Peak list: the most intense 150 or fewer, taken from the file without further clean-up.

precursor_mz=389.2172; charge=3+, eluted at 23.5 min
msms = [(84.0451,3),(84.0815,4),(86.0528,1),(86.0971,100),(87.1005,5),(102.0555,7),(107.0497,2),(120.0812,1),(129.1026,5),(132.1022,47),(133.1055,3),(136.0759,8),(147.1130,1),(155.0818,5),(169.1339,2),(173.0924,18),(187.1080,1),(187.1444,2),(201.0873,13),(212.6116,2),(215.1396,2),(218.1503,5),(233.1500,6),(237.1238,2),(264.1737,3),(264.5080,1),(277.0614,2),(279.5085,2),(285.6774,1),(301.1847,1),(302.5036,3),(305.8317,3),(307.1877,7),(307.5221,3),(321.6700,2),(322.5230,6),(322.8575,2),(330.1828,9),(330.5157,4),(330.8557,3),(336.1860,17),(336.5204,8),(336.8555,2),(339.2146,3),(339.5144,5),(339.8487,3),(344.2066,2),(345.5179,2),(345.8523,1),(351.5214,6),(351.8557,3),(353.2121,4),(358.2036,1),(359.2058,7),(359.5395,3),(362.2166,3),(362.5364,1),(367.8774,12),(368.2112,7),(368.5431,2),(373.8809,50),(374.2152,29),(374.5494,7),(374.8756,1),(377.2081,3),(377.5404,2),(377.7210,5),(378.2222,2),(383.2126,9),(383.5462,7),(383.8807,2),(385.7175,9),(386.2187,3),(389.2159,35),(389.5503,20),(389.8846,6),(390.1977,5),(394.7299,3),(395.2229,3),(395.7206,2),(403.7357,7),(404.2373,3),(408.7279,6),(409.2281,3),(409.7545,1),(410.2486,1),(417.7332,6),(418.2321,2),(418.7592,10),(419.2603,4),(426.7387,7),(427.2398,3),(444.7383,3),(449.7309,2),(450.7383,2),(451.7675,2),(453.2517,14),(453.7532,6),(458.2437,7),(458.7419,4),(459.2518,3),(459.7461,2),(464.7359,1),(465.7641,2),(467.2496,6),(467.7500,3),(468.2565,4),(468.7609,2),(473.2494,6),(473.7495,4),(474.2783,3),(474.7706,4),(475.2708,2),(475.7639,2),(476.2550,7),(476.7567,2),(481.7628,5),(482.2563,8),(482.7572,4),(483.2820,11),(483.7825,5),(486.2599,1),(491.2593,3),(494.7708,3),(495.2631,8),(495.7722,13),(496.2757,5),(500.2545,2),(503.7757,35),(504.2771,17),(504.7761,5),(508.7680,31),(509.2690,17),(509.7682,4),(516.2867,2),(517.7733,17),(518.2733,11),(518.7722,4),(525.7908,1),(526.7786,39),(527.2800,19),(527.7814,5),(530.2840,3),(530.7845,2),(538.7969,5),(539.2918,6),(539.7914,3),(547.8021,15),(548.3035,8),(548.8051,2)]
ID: AEERRKYTL [near certain]
PTMs: none; Formula: C50H84N16O16; Calculated mass: 1164.6251 Da; Precursor mass error: +4.0 ppm; Intensity explained: 48%
Peak annotations: y1 (132.1022) | y2 (233.1500) | y6^2 (418.7592) | y6^3 (279.5085) | y7^2 (483.2820) | y7^3 (322.5230) | y8^2 (547.8021) | b2 (201.0873) | b5^2 (321.6700) | b6^2 (385.7175) | b7^2 (467.2496) | b8^2 (517.7733) | y2-H2O (215.1396) | y6-H2O^2 (409.7545) | y6-NH3^2 (410.2486) | y7-H2O^2 (474.2783) | y7-NH3^2 (474.7706) | y8-H2O^2 (538.7969) | y8-NH3^2 (539.2918) | b6-NH3^2 (377.2081) | b7-H2O^2 (458.2437) | b8-H2O^2 (508.7680) | a2 (173.0924) | precursor-H2O^3 (383.2126) | precursor^3 (389.2159) | immonium E-H2O (84.0451) | immonium K-NH3 (84.0815) | immonium L/I (86.0971) | immonium E (102.0555) | immonium Y (136.0759) | immonium L/I iso1 (87.1005) | y1 iso1 (133.1055) | y7^3 iso1 (322.8575) | precursor-H2O^3 iso1 (383.5462) | precursor-H2O^3 iso2 (383.8807) | b6^2 iso1 (386.2187) | precursor^3 iso1 (389.5503) | precursor^3 iso2 (389.8846) | y6^2 iso1 (419.2603) | b7-H2O^2 iso1 (458.7419) | b7^2 iso1 (467.7500) | y7-NH3^2 iso1 (475.2708) | y7^2 iso1 (483.7825) | b8-H2O^2 iso1 (509.2690) | b8-H2O^2 iso2 (509.7682) | b8^2 iso1 (518.2733) | b8^2 iso2 (518.7722) | y8-NH3^2 iso1 (539.7914) | y8^2 iso1 (548.3035) | y8^2 iso2 (548.8051)

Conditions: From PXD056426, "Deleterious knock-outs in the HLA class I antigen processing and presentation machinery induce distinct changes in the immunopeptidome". The biological material was derived from Homo sapiens. Sample conditions: strain: HAP1; material: cultured cells; extract: HLA class I immunopeptides (W6/32 immunoprecipitation). A protease was not used on the sample before the peptides were measured. Peptides were fragmented with HCD and the spectra were recorded on Q Exactive HF.